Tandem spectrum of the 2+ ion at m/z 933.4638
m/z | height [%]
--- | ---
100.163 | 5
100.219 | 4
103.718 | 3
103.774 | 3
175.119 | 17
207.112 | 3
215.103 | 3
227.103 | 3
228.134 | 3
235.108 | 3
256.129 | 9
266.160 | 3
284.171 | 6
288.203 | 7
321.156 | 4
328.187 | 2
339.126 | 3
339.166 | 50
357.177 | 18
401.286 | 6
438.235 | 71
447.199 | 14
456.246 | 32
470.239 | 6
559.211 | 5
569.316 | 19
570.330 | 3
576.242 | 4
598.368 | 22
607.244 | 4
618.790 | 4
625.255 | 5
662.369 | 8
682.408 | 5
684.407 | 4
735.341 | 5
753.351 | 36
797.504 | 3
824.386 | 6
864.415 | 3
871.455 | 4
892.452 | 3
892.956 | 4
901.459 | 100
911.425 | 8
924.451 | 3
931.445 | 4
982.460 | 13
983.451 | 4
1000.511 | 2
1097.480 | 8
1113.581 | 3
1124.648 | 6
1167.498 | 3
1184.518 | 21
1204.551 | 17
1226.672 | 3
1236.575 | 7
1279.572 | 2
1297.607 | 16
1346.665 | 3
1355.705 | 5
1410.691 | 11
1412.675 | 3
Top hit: (fo)-NLTVILSDASAPGEGEHK
Confidence: 90%
Monoisotopic mass: 1864.9167 Da | Precursor error: -1.9 ppm | Matched intensity: 51% | Bonds covered: 12 of 17 | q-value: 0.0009 | From protein: 5'-3' exoribonuclease 2 (XRN2, Q9H0D6) | Location: 190-207 | Organism: Homo sapiens
Fragment matches:
438.24,b(4)-H2O
339.17,b(3)-H2O
753.35,y(7)
456.25,b(4)
1184.52,y(12)
357.18,b(3)
1297.61,y(13)
982.46,y(10)
1410.69,y(14)
256.13,b(2)
911.43,y(9)
1097.48,y(11)
824.39,y(8)
284.17,y(2)
470.24,y(4)
735.34,y(7)-H2O
682.41,b(6)
607.24,int. PGEGEH
1113.58,b(11)
924.45,prec-H2O^2
228.13,a(2)
1167.50,y(12)-NH3
266.16,y(2)-H2O
1279.57,y(13)-H2O

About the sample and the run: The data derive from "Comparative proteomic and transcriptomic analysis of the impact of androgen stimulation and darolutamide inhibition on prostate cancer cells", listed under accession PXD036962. The sample material stems from Homo sapiens. Sample details: strain: VCaP; material: prostate cancer cell line. The digest was prepared with trypsin. For these measurements the instrument was Q Exactive Plus and fragmentation was done by HCD.